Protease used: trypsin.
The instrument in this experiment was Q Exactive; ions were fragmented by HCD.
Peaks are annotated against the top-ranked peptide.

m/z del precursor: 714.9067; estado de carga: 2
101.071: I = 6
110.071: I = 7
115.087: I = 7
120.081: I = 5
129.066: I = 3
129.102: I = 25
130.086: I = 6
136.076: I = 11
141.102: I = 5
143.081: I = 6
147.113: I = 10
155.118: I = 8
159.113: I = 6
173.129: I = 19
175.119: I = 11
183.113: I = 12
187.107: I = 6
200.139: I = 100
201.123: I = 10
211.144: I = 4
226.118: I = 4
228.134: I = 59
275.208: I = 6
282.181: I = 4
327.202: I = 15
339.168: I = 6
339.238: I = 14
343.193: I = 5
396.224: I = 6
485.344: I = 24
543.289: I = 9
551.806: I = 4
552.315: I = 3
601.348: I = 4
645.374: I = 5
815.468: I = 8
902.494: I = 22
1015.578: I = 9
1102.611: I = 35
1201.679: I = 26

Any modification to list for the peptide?
No modification to report.

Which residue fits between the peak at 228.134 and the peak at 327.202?
With a residue mass of 99.068, valine (V) matches the gap of 99.068.

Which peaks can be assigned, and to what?
a2 200.139, b2 228.134, y10 1102.611, y11 1201.679, y1-H2O 129.102, y4 485.344, y8 902.494, internal SL-CO 173.129, b3 327.202, internal PLK 339.238, internal SL-H2O 183.113, y1 147.113, internal SL 201.123, y9 1015.578, y7 815.468, y2 275.208, internal VS-CO 159.113, y1-NH3 130.086, b4-H2O 396.224, internal VS 187.107, internal PL 211.144, y11++ 601.348, y10++ 551.806

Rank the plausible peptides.
NIVSLSSNEPLKK
P(correct): 99%
Other possibilities: n/a

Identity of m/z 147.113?
The m/z 147.113 peak is y1, meaning the last residue (K), charge 1+.

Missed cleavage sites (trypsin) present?
No cut occurred after K12, so the count is 1.